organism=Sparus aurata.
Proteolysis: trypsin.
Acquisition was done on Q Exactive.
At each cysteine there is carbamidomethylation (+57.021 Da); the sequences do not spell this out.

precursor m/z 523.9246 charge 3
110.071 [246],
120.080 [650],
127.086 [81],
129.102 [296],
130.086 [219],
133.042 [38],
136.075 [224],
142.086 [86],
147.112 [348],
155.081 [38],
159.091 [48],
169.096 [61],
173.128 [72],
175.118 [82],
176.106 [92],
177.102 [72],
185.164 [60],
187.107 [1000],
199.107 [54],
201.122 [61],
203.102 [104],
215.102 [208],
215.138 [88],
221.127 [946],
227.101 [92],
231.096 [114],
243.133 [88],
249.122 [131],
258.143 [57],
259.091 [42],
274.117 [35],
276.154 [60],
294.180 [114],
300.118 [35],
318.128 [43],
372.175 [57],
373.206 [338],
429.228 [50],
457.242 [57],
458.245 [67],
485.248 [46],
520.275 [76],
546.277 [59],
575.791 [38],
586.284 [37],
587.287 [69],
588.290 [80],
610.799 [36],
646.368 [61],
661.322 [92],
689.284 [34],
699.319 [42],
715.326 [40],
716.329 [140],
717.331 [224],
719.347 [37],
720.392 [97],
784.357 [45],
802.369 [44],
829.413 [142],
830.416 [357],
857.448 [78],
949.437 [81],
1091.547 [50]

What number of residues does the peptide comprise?
The peptide is 13 residues long.

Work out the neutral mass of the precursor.
The value is 1568.752 Da, the product of (m/z − 1.00728) and 3.

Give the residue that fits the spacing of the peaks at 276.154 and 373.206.
Between the peaks lies a gap of 97.052, matching proline (P), for which the residue mass is 97.053.

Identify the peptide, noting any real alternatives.
TFTESFHSLFPEK (99%)

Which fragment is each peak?
- 187.107: y3++
- 221.127: a2+
- 120.080: imm F
- 147.112: y1+
- 373.206: y3+
- 129.102: y1-H2O+
- 110.071: imm H
- 130.086: y1-NH3+
- 249.122: b2+
- 231.096: TE internal
- 203.102: TE-CO internal
- 720.392: y6+
- 227.101: PE internal
- 661.322: y11++
- 857.448: y7+
- 520.275: y4+
- 173.128: SL-CO internal
- 201.122: SL internal
- 276.154: y2+
- 546.277: y9++
- 258.143: y2-H2O+
- 199.107: PE-CO internal
- 1091.547: y9+
- 429.228: y7++
- 485.248: FHSL internal
- 318.128: TES internal
- 610.799: y10++
- 300.118: TES-H2O internal